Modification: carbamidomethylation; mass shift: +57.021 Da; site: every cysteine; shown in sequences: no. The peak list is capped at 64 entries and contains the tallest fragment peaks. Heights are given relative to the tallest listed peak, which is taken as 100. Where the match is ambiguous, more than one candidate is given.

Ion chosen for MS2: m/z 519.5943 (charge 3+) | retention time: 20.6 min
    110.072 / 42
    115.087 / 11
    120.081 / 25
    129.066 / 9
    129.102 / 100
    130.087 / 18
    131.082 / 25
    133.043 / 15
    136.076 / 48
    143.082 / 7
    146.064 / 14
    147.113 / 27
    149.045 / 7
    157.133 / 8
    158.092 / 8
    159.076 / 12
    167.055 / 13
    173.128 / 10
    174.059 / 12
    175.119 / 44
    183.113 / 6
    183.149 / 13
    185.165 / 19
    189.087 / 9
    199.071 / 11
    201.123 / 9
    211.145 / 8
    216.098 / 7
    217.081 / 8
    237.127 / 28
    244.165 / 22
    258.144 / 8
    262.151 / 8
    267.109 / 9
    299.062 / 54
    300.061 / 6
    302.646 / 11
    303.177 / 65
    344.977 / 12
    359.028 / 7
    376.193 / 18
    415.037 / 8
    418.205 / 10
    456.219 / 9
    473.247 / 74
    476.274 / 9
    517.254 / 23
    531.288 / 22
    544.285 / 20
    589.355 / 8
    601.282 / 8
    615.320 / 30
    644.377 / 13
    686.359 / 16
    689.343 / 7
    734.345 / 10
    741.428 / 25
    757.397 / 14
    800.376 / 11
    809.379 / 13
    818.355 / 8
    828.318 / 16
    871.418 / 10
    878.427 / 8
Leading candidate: IGVSEDAQAAAAPGGSR (confidence 99%)
PTMs: none; Theoretical neutral mass: 1555.7590 Da; Backbone bonds with an ion: 9 of 16; Organism: Echinococcus multilocularis; Neutral mass: 1555.761 Da
Annotation: y1 +R (175.119); y2 +S (262.151); y4 +GG (376.193); y5 +P (473.247); y5^2+ (237.127); y6 +A (544.285); y7 +A (615.320); y8 +A (686.359); y9 +A (757.397); b6 (601.282); b8 +AQ (800.376); b9 +A (871.418); y1-NH3 (158.092); y5-NH3 (456.219)

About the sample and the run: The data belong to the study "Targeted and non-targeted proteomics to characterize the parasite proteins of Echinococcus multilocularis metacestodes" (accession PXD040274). Sample: Echinococcus multilocularis. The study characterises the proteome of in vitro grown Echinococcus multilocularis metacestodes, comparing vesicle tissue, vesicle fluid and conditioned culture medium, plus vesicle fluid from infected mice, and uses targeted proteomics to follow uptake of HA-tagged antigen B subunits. Sample conditions: material: metacestode vesicle tissue; method: nanoLC C18, Q Exactive, data-dependent label-free. Proteins were digested with trypsin. MS2 fragmentation method: HCD.